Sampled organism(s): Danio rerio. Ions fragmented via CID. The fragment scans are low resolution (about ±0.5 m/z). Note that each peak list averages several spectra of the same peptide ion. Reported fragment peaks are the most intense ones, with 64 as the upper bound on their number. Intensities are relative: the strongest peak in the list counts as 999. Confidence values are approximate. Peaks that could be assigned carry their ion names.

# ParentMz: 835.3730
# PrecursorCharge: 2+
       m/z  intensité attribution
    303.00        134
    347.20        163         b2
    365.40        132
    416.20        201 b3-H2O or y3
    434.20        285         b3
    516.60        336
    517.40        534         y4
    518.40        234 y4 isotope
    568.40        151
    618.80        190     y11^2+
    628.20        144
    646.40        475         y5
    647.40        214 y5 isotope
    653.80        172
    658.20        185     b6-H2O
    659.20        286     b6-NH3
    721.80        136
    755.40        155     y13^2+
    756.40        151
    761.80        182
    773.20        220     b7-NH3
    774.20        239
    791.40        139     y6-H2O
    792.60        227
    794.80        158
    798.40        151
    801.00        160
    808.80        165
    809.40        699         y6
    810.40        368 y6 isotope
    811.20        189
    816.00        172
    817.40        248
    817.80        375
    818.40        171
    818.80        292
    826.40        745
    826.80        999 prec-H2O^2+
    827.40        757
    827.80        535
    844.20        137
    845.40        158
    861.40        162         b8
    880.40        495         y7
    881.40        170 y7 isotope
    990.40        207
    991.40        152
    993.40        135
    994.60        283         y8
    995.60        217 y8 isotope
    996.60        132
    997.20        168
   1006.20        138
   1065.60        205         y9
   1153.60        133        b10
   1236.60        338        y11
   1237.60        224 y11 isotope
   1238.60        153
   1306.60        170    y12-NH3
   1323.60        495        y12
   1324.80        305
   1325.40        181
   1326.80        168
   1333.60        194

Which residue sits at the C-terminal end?
It is arginine (R).

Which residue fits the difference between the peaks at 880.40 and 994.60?
The residue mass of asparagine (N) is 114.04, which matches the gap of 114.20.

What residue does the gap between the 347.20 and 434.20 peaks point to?
The spacing comes out at 87.00. That corresponds to serine (S), residue mass 87.03.

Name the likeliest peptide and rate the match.
1. C(cam)WSGNANAYETIQR [0.99]

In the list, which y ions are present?
y4, y5, y6, y7, y8, y9, y11, y12 and y13.

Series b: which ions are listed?
b2, b3, b8 and b10.